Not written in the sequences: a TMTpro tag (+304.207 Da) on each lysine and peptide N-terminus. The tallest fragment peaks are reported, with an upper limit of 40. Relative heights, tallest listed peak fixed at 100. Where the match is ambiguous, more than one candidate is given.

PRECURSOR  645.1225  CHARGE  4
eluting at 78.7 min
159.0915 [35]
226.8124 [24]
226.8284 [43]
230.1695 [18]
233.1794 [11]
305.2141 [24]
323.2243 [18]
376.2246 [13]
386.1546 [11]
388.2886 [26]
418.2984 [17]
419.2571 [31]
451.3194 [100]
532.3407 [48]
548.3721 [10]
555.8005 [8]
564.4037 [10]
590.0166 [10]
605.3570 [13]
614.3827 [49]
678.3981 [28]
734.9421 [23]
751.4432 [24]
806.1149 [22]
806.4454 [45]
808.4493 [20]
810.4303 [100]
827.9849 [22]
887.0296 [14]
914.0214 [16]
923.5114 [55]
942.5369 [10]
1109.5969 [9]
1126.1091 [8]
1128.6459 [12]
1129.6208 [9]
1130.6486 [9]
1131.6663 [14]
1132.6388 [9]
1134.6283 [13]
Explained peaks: 451.3194 y1 +K, 614.3827 y2 +Y, 751.4432 y3 +H, 376.2246 y3^2, 678.3981 y6^2 +KGD, 734.9421 y7^2 +L, 590.0166 y9^3 +IW, 419.2571 b1 +N, 532.3407 b2 +L, 810.4303 b4 +YD, 923.5114 b5 +I, 1109.5969 b6 +W, 827.9849 b8^2 +LK, 914.0214 b10^2 +GD, 605.3570 internal-KGD, 159.0915 W immonium, 305.2141 cleaved tag
Peptide call: NLYDIWLKGDHYK
Probability: 0.99
Modified residues: only the fixed ones
Calculated monoisotopic mass: 2576.4573 Da
Mass error: +1.4 ppm
Intensity explained: 61%
Cleavages seen: 10 of 12
Observed mass: 2576.461 Da

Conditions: The peptides come from proteins digested with trypsin. The mass spectrometer used for acquisition was Orbitrap Fusion Lumos.